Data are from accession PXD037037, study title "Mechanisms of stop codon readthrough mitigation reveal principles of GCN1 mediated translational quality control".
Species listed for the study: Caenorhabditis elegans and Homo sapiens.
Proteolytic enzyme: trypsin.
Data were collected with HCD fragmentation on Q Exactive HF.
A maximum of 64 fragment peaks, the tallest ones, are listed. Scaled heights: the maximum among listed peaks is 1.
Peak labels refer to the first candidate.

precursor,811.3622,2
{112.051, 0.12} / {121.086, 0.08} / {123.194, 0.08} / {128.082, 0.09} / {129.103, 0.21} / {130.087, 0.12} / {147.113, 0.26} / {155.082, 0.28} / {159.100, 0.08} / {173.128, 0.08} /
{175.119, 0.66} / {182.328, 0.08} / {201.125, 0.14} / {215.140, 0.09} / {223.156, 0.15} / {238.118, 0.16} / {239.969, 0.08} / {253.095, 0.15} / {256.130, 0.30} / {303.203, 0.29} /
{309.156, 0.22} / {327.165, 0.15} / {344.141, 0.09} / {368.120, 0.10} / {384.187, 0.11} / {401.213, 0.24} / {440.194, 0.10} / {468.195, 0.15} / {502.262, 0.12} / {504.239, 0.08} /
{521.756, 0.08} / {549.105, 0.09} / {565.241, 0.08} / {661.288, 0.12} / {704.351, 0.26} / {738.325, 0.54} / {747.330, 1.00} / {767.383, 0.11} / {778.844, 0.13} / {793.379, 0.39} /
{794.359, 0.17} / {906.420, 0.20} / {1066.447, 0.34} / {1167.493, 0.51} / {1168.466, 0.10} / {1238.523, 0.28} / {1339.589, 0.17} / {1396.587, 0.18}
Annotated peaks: internal PG at 155.082, y1 at 175.119, internal PGT-H2O at 238.118, internal PGT at 256.130, internal APGT at 327.165, b5 at 384.187, y3 at 401.213, y4 at 502.262, y12-H2O^2+ at 661.288, y6 at 704.351, y14-H2O^2+ at 738.325, y14^2+ at 747.330, y8 at 906.420, y9 at 1066.447, y10 at 1167.493, y11 at 1238.523, y12 at 1339.589, y13 at 1396.587
Peptide: GAPGTATC(cam)SDTTTPER - 99%
PTMs: carbamidomethylation on C8 | Molecular formula: C63H104N20O28S | Precursor mass error: +3.0 ppm | Intensity explained: 58% | Backbone bonds with an ion: 11 of 15 | Precursor neutral mass: 1620.710 Da | Specificity: one end was not made by the enzyme | Stretches of unproven order: G1-A2, S9-D10, P14-E15